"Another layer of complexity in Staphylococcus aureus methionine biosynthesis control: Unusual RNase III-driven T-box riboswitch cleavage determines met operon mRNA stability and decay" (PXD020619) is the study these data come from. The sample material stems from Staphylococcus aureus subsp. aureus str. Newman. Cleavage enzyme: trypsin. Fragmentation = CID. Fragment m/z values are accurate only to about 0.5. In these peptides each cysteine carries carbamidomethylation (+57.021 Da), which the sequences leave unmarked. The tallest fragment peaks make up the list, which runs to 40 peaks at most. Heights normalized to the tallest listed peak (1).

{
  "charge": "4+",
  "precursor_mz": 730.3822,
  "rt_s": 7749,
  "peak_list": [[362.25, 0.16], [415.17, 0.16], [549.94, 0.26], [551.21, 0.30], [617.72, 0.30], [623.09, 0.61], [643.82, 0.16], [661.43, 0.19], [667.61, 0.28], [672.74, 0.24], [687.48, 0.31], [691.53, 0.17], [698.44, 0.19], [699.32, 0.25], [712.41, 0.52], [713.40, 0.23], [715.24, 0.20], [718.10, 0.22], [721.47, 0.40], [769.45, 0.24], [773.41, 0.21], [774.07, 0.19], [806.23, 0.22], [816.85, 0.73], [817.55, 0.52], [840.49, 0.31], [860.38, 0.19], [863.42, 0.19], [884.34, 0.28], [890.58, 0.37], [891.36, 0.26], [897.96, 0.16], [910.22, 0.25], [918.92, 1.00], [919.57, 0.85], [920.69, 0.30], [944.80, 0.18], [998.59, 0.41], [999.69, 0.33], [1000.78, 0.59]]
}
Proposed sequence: K[Label:13C(6)15N(2)]VGLVDADIYGFSVPDMMGIDEK[Label:13C(6)15N(2)]PGIK[Label:13C(6)15N(2)]
ID confidence: 90%
Cleavages seen: 7 of 26
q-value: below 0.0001
Protein match: Iron-sulfur cluster carrier protein (NWMN_2067, A0A0H3K9T9)
Labelled peaks: [(643.82, "b12^2"), (667.61, "y18^3"), (687.48, "y6"), (691.53, "b7"), (773.41, "y14^2"), (816.85, "y15^2"), (890.58, "y16^2"), (918.92, "y17^2"), (919.57, "b9"), (920.69, "b9+i"), (1000.78, "y18^2")]